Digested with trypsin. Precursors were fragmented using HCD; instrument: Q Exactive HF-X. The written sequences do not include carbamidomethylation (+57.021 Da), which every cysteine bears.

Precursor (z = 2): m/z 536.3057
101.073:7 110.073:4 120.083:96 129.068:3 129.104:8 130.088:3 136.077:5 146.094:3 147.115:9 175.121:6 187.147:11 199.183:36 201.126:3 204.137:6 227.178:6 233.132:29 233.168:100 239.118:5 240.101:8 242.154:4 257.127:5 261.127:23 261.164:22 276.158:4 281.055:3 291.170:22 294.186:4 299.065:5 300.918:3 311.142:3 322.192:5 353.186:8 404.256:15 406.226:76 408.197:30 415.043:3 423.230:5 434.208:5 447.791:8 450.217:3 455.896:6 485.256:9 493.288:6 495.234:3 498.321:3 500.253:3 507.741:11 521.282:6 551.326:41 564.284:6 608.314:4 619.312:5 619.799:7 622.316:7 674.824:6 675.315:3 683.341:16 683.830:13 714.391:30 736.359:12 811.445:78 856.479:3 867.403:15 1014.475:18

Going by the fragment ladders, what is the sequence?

The precursor is at m/z 536.3057, its charge is 2+, and its neutral mass is 1070.597 Da.

y ions: C-terminus first, starting mass water plus a proton (19.018):
y1 147.115: +128.097 = K
y2 204.137: +57.022 = G
y3 291.170: +87.033 = S
y4 404.256: +113.086 = L/I
y5 551.326: +147.070 = F
y6 714.391: +163.065 = Y
y7 811.445: +97.054 = P
The whole peptide (MH+) lies 260.16 above the last y ion, matching possibly F + L/I (order not shown)

b-ion ladder, read starting at the N-terminus, from a single proton (1.007):
b2 261.164: +260.157 = possibly F + L/I (order not shown)
b4 521.282: +260.118 = possibly L/I + M(+15.99), or P + Y (order not shown)

Putting the steps together: <gap 260.157>PYFLSGK. This is not a full sequence. Any L could be I.

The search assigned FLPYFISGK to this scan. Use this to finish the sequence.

260.157 Da is FL, whose residues add up to 260.152.
The whole peptide comes to 1070.580 Da, against 1070.597 measured.

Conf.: very high
Identified fragments: 120.083 is imm(F), 129.104 is y(1)-H2O, 130.088 is y(1)-NH3, 136.077 is imm(Y), 147.115 is y(1), 201.126 is int(IS), 204.137 is y(2), 233.132 is int(PY-CO), 233.168 is a(2), 261.127 is int(PY), 261.164 is b(2), 291.170 is y(3), 311.142 is int(YF), 404.256 is y(4), 406.226 is y(7)++, 408.197 is int(PYF), 493.288 is a(4), 521.282 is b(4), 551.326 is y(5), 608.314 is int(PYFIS), 714.391 is y(6), 811.445 is y(7)
Looks chimeric with: LIQQLFMNHYFR, charge 3, m/z 537.29; its peaks: 175.121 is y(1), 227.178 is b(2), 322.192 is y(2), 485.256 is y(3), 622.316 is y(4), 736.359 is y(5), 867.403 is y(6), 1014.475 is y(7)